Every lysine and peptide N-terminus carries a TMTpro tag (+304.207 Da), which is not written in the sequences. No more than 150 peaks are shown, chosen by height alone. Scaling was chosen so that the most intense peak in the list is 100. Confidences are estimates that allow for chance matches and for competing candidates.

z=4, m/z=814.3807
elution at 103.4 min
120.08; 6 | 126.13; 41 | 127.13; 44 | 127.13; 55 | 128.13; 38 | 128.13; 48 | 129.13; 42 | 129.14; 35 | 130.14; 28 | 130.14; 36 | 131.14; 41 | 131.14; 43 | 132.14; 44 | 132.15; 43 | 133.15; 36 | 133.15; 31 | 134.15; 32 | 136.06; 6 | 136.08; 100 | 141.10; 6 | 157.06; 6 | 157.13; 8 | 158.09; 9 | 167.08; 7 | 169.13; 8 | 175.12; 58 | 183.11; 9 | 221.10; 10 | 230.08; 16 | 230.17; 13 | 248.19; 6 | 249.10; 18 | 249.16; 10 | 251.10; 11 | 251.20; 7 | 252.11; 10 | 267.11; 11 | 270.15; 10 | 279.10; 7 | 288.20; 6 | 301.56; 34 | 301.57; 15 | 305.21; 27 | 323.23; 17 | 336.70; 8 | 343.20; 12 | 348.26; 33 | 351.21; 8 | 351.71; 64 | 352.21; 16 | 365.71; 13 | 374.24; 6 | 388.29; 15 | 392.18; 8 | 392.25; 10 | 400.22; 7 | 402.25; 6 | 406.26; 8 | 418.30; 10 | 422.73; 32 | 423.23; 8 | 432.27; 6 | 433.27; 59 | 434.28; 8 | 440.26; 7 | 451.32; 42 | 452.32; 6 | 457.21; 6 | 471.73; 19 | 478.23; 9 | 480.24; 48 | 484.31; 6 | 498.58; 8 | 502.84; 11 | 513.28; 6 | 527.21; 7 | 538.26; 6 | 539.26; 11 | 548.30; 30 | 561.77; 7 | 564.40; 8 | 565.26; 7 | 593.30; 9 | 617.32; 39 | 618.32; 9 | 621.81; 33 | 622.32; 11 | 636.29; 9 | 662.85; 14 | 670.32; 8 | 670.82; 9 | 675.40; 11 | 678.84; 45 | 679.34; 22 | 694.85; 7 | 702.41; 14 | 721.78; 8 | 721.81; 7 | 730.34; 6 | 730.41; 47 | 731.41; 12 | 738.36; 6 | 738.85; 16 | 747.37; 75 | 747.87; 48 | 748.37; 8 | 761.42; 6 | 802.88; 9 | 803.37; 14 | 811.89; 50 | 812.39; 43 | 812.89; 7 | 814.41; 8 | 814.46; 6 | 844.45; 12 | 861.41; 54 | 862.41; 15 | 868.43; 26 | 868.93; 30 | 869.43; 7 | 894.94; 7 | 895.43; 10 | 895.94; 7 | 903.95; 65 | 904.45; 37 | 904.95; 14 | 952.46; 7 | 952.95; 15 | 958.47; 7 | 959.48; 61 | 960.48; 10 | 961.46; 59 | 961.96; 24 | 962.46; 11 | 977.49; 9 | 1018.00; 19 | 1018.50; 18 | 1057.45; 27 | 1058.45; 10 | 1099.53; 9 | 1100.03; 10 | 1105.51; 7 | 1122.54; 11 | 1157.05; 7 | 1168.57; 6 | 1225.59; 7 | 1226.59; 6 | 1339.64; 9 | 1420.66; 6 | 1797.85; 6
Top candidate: QDS(+79.97)LNDYLDAIEHNGPARPGAASSSER
Certainty: 0.99
Close rivals: nothing close
Explained intensity: 74%
Backbone bonds with an ion: 18 of 26
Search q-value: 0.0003
Source protein: E3 ubiquitin-protein ligase HECW2 (Hecw2, Q6I6G8)
Residues: 412-438
Order not shown by the fragments: S3-N5, P16-R18, P19-A21, S24-E26
Identified fragments: y1 at 175.12; y4 at 478.23; y5 at 565.26; y6 at 636.29; y9 at 861.41; y12^2 at 593.30; y13^2 at 621.81; y14^2 at 678.84; y15^2 at 747.37; y15^3 at 498.58; y16^2 at 811.89; y17^2 at 868.43; y18^2 at 903.95; y19^2 at 961.46; y20^2 at 1018.00; y21^2 at 1099.53; y22^2 at 1157.05; b1 at 433.27; b2 at 548.30; b6 at 1057.45; y1-NH3 at 158.09; y12-NH3 at 1168.57; y13-NH3 at 1225.59; y14-NH3 at 1339.64; y14-NH3^2 at 670.32; y15-H2O^2 at 738.36; y15-NH3^2 at 738.85; y16-H2O^2 at 802.88; y16-NH3^2 at 803.37; y18-H2O^2 at 894.94; y18-NH3^2 at 895.43; y19-H2O^2 at 952.46; y19-NH3^2 at 952.95; b3-H3PO4 at 617.32; b4-H3PO4 at 730.41; b5-H3PO4 at 844.45; b6-H3PO4 at 959.48; b7-H3PO4 at 1122.54; internal-ND at 230.08; internal-EH-H2O at 249.10; internal-DY-CO at 251.10; internal-HN at 252.11; internal-EH at 267.11; internal-DY at 279.10; internal-DYL at 392.18; imm(Y) at 136.08; intact tag at 305.21; tag reporter at 126.13; tag reporter at 127.13; tag reporter at 127.13; tag reporter at 128.13; tag reporter at 128.13; tag reporter at 129.13; tag reporter at 129.14; tag reporter at 130.14; tag reporter at 130.14; tag reporter at 131.14; tag reporter at 131.14; tag reporter at 132.14; tag reporter at 132.15; tag reporter at 133.15; tag reporter at 133.15; tag reporter at 134.15; b1 M+1 at 434.28; b3-H3PO4 M+1 at 618.32; y13^2 M+1 at 622.32; y14-NH3^2 M+1 at 670.82; y14^2 M+1 at 679.34; b4-H3PO4 M+1 at 731.41; y15^2 M+1 at 747.87; y15^2 M+2 at 748.37; y16^2 M+1 at 812.39; y16^2 M+2 at 812.89; y9 M+1 at 862.41; y17^2 M+1 at 868.93; y17^2 M+2 at 869.43; y18-NH3^2 M+1 at 895.94; y18^2 M+1 at 904.45; y18^2 M+2 at 904.95; b6-H3PO4 M+1 at 960.48; y19^2 M+1 at 961.96; y19^2 M+2 at 962.46; y20^2 M+1 at 1018.50; b6 M+1 at 1058.45; y21^2 M+1 at 1100.03; y13-NH3 M+1 at 1226.59

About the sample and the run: Sample: Mus musculus. Sample details: material: brain. Digestion protease: trypsin. Tandem mass spectra were obtained on Q Exactive HF by means of HCD fragmentation.